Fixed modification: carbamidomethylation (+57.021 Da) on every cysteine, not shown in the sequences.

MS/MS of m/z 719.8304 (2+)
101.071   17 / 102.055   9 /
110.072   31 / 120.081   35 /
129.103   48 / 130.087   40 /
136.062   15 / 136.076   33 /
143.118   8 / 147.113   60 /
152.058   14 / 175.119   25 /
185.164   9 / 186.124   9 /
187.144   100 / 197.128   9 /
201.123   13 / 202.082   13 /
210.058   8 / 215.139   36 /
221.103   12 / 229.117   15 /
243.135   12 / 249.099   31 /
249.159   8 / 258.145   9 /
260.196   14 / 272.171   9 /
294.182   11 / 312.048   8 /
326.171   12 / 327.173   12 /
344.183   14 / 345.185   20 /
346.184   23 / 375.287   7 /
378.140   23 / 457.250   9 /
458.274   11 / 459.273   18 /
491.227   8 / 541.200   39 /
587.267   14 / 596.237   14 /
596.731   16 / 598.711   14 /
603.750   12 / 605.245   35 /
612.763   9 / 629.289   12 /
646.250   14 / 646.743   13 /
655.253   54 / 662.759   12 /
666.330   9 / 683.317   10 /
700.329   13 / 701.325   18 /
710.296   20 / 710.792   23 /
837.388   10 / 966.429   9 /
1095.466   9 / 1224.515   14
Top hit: TIEEEHAGDYFK
Probability correct: 99%
Theoretical neutral mass: 1437.6412 Da; Source protein: Pyruvate kinase (pyk-1, B7WNA0); Protein's organism: Caenorhabditis elegans; Termini: one end was not made by the enzyme
Peak identities:
m/z 102.055: immonium E
m/z 110.072: immonium H
m/z 120.081: immonium F
m/z 129.103: y1-H2O
m/z 130.087: y1-NH3
m/z 136.076: immonium Y
m/z 147.113: y1
m/z 187.144: a2
m/z 197.128: b2-H2O
m/z 215.139: b2
m/z 243.135: internal IE
m/z 294.182: y2
m/z 326.171: b3-H2O
m/z 344.183: b3
m/z 457.250: y3
m/z 603.750: y10-H2O++
m/z 612.763: y10++
m/z 629.289: y5
m/z 700.329: y6
m/z 837.388: y7
m/z 966.429: y8
m/z 1095.466: y9
m/z 1224.515: y10

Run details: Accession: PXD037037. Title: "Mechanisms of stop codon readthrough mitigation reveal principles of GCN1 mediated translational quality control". The study's record names Caenorhabditis elegans and Homo sapiens. Cleaved with trypsin. Spectra from Q Exactive HF, fragmentation method HCD.